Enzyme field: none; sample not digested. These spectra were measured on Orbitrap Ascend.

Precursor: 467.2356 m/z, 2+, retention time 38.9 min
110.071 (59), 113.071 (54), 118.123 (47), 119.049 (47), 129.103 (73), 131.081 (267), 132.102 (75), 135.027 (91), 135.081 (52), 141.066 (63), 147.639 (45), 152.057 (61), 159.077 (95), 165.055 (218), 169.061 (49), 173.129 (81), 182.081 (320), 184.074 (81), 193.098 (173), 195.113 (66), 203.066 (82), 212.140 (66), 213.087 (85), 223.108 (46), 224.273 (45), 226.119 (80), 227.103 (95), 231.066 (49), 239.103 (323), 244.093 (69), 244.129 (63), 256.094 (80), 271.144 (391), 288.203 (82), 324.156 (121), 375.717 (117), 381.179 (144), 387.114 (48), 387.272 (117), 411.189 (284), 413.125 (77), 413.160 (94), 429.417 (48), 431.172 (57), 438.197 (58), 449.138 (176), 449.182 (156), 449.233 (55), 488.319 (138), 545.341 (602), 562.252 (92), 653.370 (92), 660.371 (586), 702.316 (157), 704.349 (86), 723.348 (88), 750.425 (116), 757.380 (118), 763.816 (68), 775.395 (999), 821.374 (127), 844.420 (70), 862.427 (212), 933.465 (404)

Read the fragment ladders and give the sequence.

The neutral mass calculated from the precursor m/z 467.2356 and charge 2+ is 932.457 Da.

y ions: C-terminus first, starting mass water plus a proton (19.018):
y1 132.102: +113.084 = L/I
y2 288.203: +156.101 = R
y3 387.272: +99.069 = V
y4 488.319: +101.047 = T
y5 545.341: +57.022 = G
y6 660.371: +115.030 = D
y7 775.395: +115.024 = D
y8 862.427: +87.032 = S
From the final y ion to the full peptide (MH+): 71.04 = A

matched_peptide = ASDDGTVRI; calculated_mass = 932.456 Da. Caveat: nothing in these steps tells L from I.

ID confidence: confident, 99%
Assigned peaks:
| m/z | ion |
|---|---|
| 131.08 | a2 |
| 132.10 | y1 |
| 141.07 | b2-H2O |
| 159.08 | b2 |
| 256.09 | b3-H2O |
| 288.20 | y2 |
| 387.27 | y3 |
| 488.32 | y4 |
| 545.34 | y5 |
| 660.37 | y6 |
| 757.38 | y7-H2O |
| 775.40 | y7 |
| 844.42 | y8-H2O |
| 862.43 | y8 |
| 933.47 | precursor |